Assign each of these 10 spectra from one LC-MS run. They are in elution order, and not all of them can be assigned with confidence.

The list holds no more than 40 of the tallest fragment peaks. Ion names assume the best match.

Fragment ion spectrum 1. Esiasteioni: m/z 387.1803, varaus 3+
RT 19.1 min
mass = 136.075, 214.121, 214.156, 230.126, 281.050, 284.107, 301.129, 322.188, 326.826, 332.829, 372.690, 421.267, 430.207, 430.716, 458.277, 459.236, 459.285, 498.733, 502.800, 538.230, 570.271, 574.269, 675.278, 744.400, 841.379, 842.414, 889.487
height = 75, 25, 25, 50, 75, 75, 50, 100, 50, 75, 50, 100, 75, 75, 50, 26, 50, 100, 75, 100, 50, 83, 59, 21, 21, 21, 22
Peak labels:
* 322.19 = y2+ +FR
* 230.13 = y3++ +H
* 574.27 = y4+ +D
* 372.69 = y6++ +GL
* 430.21 = y7++ +D
* 498.73 = y8++ +H
* 301.13 = b2+ +YH
* 841.38 = y7-H2O+
* 136.08 = imm(Y)
Candidate: YHDGLDHFR
Reliability: 0.99
Alternative assignments: n/a
Chemical formula: C52H70N16O15
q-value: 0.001

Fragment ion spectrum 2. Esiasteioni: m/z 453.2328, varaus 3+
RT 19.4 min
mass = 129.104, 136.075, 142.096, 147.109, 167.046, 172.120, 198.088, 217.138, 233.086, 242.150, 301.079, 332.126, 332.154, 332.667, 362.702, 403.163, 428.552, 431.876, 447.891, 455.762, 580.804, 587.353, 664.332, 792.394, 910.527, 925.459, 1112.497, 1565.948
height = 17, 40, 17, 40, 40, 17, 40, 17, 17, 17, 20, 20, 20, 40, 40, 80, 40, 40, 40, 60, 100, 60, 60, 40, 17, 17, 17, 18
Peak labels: no assignments
Candidate: not identified

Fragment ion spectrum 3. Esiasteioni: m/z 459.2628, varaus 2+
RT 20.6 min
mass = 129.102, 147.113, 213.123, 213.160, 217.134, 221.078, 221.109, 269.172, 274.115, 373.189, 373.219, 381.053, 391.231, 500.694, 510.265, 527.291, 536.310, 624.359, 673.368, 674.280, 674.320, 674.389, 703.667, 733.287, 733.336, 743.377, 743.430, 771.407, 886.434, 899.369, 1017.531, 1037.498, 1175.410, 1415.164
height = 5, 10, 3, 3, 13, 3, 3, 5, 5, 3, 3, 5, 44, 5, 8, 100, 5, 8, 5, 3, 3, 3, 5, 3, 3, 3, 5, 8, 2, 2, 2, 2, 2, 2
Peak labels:
* 147.11 = y1+ +K
* 391.23 = y3+ +PF
* 527.29 = b5+
* 771.41 = b7+ +PF
* 129.10 = y1-H2O+
* 373.22 = y3-H2O+
* 510.27 = b5-NH3+
Candidate: RVVGDPFK
Reliability: 0.55
Alternative assignments: n/a

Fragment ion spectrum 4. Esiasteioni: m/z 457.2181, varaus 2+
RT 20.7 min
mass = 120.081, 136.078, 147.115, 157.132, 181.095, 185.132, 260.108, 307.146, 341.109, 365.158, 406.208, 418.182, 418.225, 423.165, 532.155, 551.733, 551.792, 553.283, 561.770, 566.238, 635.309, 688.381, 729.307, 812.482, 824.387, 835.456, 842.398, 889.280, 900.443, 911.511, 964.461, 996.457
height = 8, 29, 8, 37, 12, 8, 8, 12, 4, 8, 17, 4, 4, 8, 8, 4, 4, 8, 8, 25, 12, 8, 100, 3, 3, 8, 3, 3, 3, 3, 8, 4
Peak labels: no assignments
Candidate: unknown

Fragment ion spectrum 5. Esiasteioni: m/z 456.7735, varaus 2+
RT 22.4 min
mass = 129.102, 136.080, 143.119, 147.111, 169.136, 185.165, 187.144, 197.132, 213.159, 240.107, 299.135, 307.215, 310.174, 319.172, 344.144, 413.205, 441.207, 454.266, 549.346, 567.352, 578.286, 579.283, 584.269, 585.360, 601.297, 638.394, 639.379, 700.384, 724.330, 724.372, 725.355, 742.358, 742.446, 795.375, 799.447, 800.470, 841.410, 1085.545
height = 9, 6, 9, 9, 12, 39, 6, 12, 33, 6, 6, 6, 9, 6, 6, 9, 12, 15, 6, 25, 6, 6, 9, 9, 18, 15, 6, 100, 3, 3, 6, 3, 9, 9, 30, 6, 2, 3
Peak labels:
* 147.11 = y1+ +K
* 585.36 = y5+
* 700.38 = y6+ +D
* 799.45 = y7+ +V
* 213.16 = b2+ +LV
* 129.10 = y1-H2O+
* 567.35 = y5-H2O+
* 310.17 = b3-H2O+
* 185.17 = a2+
* 344.14 = internal-VDE
Candidate: LVDEPVIK
Reliability: 0.75
Alternative assignments: n/a

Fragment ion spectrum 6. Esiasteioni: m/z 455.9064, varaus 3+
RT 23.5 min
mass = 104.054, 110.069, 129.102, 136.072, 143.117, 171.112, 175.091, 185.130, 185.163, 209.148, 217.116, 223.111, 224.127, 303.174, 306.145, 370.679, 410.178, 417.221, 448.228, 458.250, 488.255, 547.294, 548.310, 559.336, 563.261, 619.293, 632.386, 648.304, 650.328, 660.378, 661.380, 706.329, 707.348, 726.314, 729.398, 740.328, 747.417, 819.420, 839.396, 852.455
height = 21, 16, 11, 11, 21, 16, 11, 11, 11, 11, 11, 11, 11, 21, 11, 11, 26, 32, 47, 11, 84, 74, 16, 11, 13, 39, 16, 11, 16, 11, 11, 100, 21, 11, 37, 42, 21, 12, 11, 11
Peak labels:
* 303.17 = y3+ +AGR
* 417.22 = y4+ +N
* 488.26 = y5+ +A
* 619.29 = y6+ +M
* 706.33 = y7+ +S
* 819.42 = y8+ +L
* 448.23 = b5+
* 547.29 = b6+ +V
* 660.38 = b7+ +L
* 747.42 = b8+ +S
* 729.40 = b8-H2O+
* 632.39 = a7+
* 104.05 = imm(M)
* 110.07 = imm(H)
Candidate: HVGPGVLSMANAGR
Reliability: 0.99
Alternative assignments: n/a
Chemical formula: C57H96N20O17S
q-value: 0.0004
Protein match: Peptidyl-prolyl cis-trans isomerase (LOC101512629, A0A1S2XX49)

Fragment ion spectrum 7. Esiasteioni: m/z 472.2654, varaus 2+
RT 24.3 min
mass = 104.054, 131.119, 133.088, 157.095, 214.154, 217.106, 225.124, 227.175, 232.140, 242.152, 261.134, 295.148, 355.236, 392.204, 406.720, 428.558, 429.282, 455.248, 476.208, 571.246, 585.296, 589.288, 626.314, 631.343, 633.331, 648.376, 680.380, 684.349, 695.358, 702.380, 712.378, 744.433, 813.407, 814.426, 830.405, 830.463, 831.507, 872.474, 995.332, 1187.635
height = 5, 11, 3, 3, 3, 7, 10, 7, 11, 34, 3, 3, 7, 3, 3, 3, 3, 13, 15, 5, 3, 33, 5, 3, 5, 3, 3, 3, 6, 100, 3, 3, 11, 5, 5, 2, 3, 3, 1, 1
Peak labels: no assignments
Candidate: unidentified

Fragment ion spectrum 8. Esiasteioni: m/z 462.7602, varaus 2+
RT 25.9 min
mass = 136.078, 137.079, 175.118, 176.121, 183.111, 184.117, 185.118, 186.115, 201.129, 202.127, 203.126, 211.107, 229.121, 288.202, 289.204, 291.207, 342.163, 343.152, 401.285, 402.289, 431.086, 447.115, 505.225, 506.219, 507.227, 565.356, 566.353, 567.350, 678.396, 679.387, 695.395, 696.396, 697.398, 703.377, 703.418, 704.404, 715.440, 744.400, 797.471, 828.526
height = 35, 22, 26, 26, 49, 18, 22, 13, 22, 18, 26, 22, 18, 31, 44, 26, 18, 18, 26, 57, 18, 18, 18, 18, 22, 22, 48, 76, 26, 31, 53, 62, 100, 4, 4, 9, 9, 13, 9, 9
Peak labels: no assignments
Candidate: unidentified

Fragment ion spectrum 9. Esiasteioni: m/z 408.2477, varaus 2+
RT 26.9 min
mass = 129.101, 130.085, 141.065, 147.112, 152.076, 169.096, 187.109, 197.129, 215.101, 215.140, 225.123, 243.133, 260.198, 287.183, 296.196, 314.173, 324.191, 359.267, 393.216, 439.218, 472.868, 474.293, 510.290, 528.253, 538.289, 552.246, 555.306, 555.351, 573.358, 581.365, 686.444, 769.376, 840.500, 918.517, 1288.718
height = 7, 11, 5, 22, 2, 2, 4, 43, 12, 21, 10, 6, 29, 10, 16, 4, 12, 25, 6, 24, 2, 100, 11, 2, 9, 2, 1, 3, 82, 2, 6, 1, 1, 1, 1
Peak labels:
* 147.11 = y1+ +K
* 260.20 = y2+ +L
* 359.27 = y3+ +V
* 474.29 = y4+ +D
* 573.36 = y5+ +V
* 287.18 = y5++
* 686.44 = y6+ +L
* 243.13 = b2+ +EL
* 129.10 = y1-H2O+
* 130.09 = y1-NH3+
* 555.35 = y5-H2O+
* 225.12 = b2-H2O+
* 324.19 = b3-H2O+
* 439.22 = b4-H2O+
* 538.29 = b5-H2O+
* 215.14 = a2+
* 187.11 = internal-VD-CO
* 215.10 = internal-VD
* 314.17 = internal-VDV
Candidate: ELVDVLK
Reliability: 0.99
Alternative assignments: n/a
Chemical formula: C37H66N8O12
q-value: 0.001

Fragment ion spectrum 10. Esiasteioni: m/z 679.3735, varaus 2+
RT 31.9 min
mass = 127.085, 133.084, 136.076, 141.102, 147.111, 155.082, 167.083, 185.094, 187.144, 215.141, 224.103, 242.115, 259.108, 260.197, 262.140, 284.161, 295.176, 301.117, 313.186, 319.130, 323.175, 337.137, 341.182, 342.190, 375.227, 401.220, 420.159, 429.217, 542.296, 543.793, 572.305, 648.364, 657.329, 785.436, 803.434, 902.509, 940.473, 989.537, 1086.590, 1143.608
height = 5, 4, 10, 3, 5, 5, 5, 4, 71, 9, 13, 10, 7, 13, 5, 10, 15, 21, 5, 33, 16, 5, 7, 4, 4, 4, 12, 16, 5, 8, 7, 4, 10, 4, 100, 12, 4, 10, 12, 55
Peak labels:
* 147.11 = y1+ +K
* 262.14 = y2+ +D
* 375.23 = y3+ +L
* 803.43 = y7+
* 902.51 = y8+ +V
* 989.54 = y9+ +S
* 1086.59 = y10+ +P
* 543.79 = y10++
* 1143.61 = y11+ +G
* 572.31 = y11++
* 215.14 = b2+ +TI
* 785.44 = y7-H2O+
* 187.14 = a2+
* 155.08 = internal-GP
* 167.08 = internal-PS-H2O
* 185.09 = internal-PS
* 224.10 = internal-GPS-H2O
* 242.12 = internal-GPS
* 284.16 = internal-PSV
* 341.18 = internal-GPSV
* 429.22 = internal-PSML
* 657.33 = internal-PSMLLD
Candidate: TIGPSVPSMLLDK
Reliability: 0.99
Alternative assignments: n/a
Chemical formula: C60H104N14O19S
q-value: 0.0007
Protein match: UDP-glycosyltransferase (UGT74K2, A0A067XTI7)

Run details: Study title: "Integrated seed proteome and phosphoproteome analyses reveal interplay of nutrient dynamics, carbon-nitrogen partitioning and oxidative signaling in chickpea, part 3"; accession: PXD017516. Biological source: Cicer arietinum. The proteins had been digested by trypsin. Analysis was carried out on TripleTOF 6600.